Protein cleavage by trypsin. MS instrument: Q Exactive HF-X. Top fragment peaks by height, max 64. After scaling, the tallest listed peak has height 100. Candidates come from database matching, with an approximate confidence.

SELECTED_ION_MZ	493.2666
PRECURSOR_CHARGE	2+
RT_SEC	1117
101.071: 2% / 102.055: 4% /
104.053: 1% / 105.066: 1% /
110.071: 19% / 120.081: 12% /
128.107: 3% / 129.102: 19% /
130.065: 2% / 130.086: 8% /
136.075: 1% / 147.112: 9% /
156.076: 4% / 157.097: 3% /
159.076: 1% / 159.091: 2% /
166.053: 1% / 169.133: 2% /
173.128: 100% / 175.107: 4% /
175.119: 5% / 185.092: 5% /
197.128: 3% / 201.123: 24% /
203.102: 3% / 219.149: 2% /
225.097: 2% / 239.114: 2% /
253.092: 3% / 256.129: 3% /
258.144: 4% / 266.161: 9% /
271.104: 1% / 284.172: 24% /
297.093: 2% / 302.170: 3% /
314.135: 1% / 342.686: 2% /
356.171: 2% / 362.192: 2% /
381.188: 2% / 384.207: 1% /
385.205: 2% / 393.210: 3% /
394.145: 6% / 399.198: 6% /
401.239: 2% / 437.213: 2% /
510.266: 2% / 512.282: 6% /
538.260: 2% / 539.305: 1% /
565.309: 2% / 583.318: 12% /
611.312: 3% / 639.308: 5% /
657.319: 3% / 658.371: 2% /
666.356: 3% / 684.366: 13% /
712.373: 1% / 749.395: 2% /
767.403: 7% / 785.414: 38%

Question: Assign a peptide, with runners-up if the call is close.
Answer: SITTALDHK
Estimated confidence: 0.99

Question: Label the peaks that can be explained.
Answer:
  147.11 y1
  284.17 y2
  399.20 y3
  512.28 y4
  583.32 y5
  684.37 y6
  342.69 y6(2+)
  785.41 y7
  393.21 y7(2+)
  201.12 b2
  302.17 b3
  129.10 y1-H2O
  130.09 y1-NH3
  266.16 y2-H2O
  381.19 y3-H2O
  565.31 y5-H2O
  666.36 y6-H2O
  767.40 y7-H2O
  384.21 y7-H2O(2+)
  385.21 b4-H2O
  173.13 a2
  175.11 internal TT-CO
  185.09 internal TT-H2O
  203.10 internal TT
  225.10 internal DH-CO
  253.09 internal DH
  437.21 internal ALDH
  110.07 imm. H

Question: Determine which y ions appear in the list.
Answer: y1, y2, y3, y4, y5, y6 and y7.